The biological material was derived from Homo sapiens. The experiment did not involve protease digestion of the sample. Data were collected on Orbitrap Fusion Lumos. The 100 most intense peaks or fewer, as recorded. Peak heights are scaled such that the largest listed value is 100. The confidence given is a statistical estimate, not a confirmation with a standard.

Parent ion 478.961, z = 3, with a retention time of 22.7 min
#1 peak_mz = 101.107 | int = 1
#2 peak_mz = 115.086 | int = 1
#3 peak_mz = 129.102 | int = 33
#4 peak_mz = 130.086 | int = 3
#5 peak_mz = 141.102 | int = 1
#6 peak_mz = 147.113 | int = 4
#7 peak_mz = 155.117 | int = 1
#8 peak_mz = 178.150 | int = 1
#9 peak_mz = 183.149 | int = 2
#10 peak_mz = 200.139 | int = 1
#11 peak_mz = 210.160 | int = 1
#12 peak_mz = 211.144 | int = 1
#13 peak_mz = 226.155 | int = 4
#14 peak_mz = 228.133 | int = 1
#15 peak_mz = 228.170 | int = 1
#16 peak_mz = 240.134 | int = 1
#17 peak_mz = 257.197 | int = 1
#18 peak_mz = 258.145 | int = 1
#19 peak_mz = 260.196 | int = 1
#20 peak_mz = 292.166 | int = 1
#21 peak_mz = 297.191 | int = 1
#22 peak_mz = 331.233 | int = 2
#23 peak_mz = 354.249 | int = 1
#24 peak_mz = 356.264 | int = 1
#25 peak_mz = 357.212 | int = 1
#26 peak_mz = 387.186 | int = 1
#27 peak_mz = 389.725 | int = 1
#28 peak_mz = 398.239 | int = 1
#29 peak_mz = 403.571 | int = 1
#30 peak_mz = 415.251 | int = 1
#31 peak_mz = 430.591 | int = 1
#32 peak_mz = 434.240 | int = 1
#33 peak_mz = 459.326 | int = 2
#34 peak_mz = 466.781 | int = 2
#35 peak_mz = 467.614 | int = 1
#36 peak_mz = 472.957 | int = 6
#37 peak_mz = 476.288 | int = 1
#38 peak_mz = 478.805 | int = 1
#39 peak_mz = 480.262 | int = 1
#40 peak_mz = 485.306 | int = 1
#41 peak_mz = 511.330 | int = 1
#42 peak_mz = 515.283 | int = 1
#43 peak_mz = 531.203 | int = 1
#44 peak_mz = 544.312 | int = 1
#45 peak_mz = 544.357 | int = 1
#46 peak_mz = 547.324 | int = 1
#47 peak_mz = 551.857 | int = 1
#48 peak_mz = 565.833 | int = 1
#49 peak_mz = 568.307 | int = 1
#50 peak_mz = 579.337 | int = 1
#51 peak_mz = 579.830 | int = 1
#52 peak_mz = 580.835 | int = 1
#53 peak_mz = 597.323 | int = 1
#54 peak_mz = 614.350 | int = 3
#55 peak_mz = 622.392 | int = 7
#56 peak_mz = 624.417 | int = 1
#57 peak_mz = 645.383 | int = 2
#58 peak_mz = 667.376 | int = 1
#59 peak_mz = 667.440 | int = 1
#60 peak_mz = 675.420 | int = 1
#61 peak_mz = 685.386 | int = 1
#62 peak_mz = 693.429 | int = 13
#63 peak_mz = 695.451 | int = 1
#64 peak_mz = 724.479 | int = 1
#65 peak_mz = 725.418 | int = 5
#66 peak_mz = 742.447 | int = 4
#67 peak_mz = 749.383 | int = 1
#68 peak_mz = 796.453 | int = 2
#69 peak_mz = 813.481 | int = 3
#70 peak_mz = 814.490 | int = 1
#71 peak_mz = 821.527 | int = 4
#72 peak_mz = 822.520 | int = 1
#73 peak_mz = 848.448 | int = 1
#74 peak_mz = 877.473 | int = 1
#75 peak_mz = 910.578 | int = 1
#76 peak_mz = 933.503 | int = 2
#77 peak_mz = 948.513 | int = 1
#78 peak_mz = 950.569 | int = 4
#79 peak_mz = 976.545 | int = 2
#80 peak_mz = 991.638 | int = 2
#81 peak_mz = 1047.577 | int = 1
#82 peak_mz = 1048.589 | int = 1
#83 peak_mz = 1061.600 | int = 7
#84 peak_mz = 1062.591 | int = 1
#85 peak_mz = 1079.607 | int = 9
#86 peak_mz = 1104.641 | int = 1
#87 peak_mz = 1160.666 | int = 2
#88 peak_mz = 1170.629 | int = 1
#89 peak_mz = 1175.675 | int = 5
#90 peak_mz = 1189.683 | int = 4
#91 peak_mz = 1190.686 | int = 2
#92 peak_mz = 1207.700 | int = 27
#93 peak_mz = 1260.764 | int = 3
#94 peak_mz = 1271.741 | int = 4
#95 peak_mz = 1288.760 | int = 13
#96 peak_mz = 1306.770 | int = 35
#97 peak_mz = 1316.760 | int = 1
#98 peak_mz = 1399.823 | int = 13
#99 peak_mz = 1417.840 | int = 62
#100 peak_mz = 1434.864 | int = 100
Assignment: KVKEEKAYKALK [99%]
Modifications: none | Chemical formula: C66H115N17O18 | Calculated monoisotopic mass: 1433.8606 Da | Share of listed intensity explained: 74% | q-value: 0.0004 | Source protein: Serine beta-lactamase-like protein LACTB, mitochondrial (LACTB, P83111) | Neutral mass: 1433.861 Da | Order not fixed by the main ion series: none
Identified fragments: 147.11 [y1] | 260.20 [y2] | 331.23 [y3] | 459.33 [y4] | 622.39 [y5] | 693.43 [y6] | 821.53 [y7] | 950.57 [y8] | 1079.61 [y9] | 1207.70 [y10] | 1306.77 [y11] | 228.17 [b2] | 356.26 [b3] | 485.31 [b4] | 614.35 [b5] | 742.45 [b6] | 813.48 [b7] | 976.55 [b8] | 1104.64 [b9] | 1175.68 [b10] | 1288.76 [b11] | 129.10 [y1-H2O] | 130.09 [y1-NH3] | 466.78 [y8-H2O++] | 1061.60 [y9-H2O] | 1189.68 [y10-H2O] | 210.16 [b2-H2O] | 211.14 [b2-NH3] | 597.32 [b5-NH3] | 725.42 [b6-NH3] | 796.45 [b7-NH3] | 398.24 [b7-H2O++] | 544.31 [b9-NH3++] | 579.34 [b10-H2O++] | 579.83 [b10-NH3++] | 1271.74 [b11-NH3] | 101.11 [a1] | 1260.76 [a11] | 472.96 [precursor-H2O+++] | 1434.86 [precursor] | 200.14 [int(KA)] | 240.13 [int(KE-H2O)] | 258.15 [int(KE)] | 292.17 [int(YK)] | 357.21 [int(VKE)] | 387.19 [int(KEE)] | 434.24 [int(AYKA)] | 476.29 [int(YKAL)] | 515.28 [int(KEEK)] | 814.49 [b7 iso1] | 1190.69 [y10-H2O iso1]